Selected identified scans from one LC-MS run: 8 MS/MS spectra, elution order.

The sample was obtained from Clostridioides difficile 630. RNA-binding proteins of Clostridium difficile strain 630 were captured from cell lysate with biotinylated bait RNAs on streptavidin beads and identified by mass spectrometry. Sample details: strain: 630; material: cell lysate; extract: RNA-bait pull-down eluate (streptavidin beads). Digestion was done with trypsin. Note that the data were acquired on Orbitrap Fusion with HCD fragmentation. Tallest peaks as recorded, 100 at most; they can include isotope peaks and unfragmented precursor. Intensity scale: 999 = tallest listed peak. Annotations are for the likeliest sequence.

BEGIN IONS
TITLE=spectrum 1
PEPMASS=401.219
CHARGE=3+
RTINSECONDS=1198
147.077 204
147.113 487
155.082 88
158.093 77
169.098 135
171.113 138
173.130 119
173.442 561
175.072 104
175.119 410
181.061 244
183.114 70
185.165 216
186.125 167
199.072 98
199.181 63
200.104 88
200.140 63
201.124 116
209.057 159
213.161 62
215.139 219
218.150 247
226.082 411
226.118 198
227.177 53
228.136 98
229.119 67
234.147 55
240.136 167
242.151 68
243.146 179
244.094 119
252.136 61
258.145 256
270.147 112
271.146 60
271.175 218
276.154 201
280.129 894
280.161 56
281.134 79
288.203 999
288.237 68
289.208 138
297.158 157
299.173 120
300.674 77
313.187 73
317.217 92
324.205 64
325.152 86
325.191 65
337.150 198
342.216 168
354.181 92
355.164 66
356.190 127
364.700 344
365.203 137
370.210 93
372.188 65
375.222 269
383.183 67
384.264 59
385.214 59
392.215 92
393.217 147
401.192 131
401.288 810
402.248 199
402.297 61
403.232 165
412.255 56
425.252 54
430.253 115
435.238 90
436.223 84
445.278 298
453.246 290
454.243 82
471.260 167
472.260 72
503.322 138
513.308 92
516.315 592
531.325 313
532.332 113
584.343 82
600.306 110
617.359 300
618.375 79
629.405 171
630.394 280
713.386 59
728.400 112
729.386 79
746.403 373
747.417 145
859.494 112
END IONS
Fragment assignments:
147.113  y_1
276.154  y_2
375.222  y_3
503.322  y_4
617.359  y_5
746.403  y_6
859.494  y_7
430.253  y_7++
244.094  b_2
258.145  y_2-H2O
300.674  y_5-NH3++
728.400  y_6-H2O
729.386  y_6-NH3
364.700  y_6-H2O++
471.260  y_8-NH3++
226.082  b_2-H2O
325.152  b_3-H2O
342.216  NKV internal
354.181  ENK-H2O internal
372.188  ENK internal
365.203  y_6-H2O++ isotope
Rank 1: ENVLENKVEK, probability 99%

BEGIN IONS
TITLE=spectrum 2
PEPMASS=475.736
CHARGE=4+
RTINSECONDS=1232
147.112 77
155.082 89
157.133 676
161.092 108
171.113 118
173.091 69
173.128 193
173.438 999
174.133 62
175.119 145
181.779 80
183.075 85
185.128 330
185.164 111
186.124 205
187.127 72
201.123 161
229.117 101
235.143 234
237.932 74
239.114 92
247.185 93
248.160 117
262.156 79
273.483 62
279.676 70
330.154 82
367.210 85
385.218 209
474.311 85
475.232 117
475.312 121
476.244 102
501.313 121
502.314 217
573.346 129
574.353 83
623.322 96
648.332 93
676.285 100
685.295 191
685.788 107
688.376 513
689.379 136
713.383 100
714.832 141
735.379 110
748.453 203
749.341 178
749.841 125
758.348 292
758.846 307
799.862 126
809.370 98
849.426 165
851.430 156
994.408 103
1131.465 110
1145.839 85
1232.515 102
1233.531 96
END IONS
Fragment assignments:
147.112  y_1
248.160  y_2
385.218  y_3
623.322  y_5
714.832  y_11++
185.128  b_2
758.348  b_13++
367.210  y_3-H2O
799.862  y_13-H2O++
749.341  b_13-H2O++
157.133  a_2
749.841  b_13-H2O++ isotope
758.846  b_13++ isotope
Rank 1: ALVTSEEFREDTHHTK, probability 90%

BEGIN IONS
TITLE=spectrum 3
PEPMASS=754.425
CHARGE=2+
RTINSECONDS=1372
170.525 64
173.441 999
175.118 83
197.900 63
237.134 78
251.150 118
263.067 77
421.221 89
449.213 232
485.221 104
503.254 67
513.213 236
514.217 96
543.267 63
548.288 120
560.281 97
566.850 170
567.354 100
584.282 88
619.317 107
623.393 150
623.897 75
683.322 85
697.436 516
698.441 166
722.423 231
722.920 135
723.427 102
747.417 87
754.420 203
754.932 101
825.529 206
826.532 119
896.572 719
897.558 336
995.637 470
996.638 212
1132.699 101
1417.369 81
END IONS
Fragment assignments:
175.118  y_1
697.436  y_7
825.529  y_8
896.572  y_9
995.637  y_10
1132.699  y_11
566.850  y_11++
623.393  y_12++
263.067  b_2
513.213  b_4
683.322  b_6
449.213  b_4-CH4SO
619.317  b_6-CH4SO
747.417  b_7-CH4SO
485.221  a_4
722.423  p-CH4SO++
754.420  p++
237.134  HV internal
251.150  LH internal
514.217  b_4 isotope
567.354  y_11++ isotope
623.897  y_12++ isotope
698.441  y_7 isotope
722.920  p-CH4SO++ isotope
723.427  p-CH4SO++ 2nd isotope
826.532  y_8 isotope
996.638  y_10 isotope
Rank 1: M[Oxidation]DLHVAKPGVVIGR, probability 99%

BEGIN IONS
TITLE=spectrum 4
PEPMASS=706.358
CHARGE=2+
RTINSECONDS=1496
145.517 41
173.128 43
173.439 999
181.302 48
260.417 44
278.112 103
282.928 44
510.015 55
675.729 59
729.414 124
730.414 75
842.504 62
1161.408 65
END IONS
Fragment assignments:
729.414  y_6
842.504  y_7
278.112  b_2
730.414  y_6 isotope
Rank 1: YNYELPEDIKK, probability 90%

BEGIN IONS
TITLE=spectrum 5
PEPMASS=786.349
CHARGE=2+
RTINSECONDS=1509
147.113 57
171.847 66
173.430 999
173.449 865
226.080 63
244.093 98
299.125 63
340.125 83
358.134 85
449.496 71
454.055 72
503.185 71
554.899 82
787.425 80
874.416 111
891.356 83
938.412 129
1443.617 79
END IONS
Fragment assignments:
147.113  y_1
938.412  y_8
244.093  b_2
358.134  b_3
874.416  y_8-CH4SO
226.080  b_2-H2O
340.125  b_3-H2O
503.185  b_4-H2O
Rank 1: ENNYISIDEAM[Oxidation]EK, probability 90%

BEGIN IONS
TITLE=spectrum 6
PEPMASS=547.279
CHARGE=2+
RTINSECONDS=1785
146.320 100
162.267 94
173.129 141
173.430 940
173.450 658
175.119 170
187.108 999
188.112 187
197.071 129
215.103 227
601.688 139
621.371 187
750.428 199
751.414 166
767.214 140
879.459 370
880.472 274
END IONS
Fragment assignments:
175.119  y_1
621.371  y_5
879.459  y_7
215.103  b_2
187.108  a_2
188.112  a_2 isotope
Rank 1: DVEESFLVR, probability 99%

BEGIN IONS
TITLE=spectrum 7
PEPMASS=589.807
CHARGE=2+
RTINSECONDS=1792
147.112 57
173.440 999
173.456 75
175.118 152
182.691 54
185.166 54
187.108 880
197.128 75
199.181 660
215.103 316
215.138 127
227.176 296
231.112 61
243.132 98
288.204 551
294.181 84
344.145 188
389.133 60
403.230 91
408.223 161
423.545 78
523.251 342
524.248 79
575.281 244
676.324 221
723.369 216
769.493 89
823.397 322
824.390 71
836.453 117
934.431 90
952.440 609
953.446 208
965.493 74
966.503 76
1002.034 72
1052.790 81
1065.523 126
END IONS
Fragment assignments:
175.118  y_1
288.204  y_2
403.230  y_3
575.281  y_5
676.324  y_6
823.397  y_7
952.440  y_8
1065.523  y_9
227.176  b_2
934.431  y_8-H2O
199.181  a_2
215.138  LE-CO internal
243.132  LE internal
344.145  DDL internal
389.133  TGDD internal
953.446  y_8 isotope
Rank 1: ILEFTGDDLR, probability 99%

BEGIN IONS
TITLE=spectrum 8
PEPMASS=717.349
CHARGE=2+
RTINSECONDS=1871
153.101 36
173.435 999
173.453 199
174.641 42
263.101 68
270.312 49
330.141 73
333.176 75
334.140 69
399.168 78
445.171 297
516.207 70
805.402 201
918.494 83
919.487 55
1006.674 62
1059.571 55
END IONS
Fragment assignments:
333.176  y_3
805.402  y_8
918.494  y_9
330.141  b_3
445.171  b_4
516.207  b_5
334.140  AFD internal
Rank 1: [Gln->pyro-Glu]-QAFDAISNTGIDAK, probability 90%